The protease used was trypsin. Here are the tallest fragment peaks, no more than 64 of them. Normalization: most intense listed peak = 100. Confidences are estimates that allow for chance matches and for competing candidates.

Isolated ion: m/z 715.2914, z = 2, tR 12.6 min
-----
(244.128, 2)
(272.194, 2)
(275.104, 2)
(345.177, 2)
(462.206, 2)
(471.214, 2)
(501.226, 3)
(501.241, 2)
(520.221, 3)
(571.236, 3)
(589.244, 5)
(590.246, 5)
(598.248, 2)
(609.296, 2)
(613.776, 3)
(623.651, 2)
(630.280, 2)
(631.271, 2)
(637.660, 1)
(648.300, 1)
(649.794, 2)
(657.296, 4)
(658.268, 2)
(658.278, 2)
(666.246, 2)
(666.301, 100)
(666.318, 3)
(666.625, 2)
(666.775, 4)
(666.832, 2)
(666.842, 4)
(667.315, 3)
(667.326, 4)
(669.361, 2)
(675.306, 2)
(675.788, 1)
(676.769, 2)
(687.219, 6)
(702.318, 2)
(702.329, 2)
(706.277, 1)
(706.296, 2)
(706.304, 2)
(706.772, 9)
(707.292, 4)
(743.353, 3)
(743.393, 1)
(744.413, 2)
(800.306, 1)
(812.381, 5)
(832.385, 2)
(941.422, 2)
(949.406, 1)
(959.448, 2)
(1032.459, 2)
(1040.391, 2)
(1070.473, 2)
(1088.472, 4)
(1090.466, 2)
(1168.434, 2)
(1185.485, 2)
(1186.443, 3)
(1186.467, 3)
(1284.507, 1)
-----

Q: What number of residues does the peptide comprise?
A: Residue count: 11.

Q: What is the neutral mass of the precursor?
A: 1428.568 Da, where the mass equals 2 times (m/z − 1.00728).

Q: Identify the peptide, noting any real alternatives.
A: DKEQELS[Phospho]EEDK
Probability: 99%

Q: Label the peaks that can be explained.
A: 244.128 b2, 345.177 a3, 471.214 b8-H3PO4^2, 501.226 b4, 520.221 y4, 589.244 y5-H3PO4, 666.301 prec-H3PO4^2, 687.219 y5, 702.329 y6-H3PO4, 706.277 prec-H2O^2, 706.772 prec-NH3^2, 743.353 b6, 800.306 y6, 812.381 b7-H3PO4, 941.422 b8-H3PO4, 1088.472 y9-H3PO4, 1168.434 b9, 1185.485 b10-H3PO4, 1186.443 y9

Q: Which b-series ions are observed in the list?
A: b2, b4, b6 and b9.

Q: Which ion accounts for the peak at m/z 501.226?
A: mz=501.226; ion=b4; description=the first 4 residues (DKEQ), charge 1+

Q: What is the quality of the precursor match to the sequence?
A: Theory gives m/z 715.2902; the error is then +1.7 ppm.

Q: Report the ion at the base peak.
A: The peak at m/z 666.301 belongs to prec-H3PO4^2, i.e. the whole peptide after loss of phosphoric acid.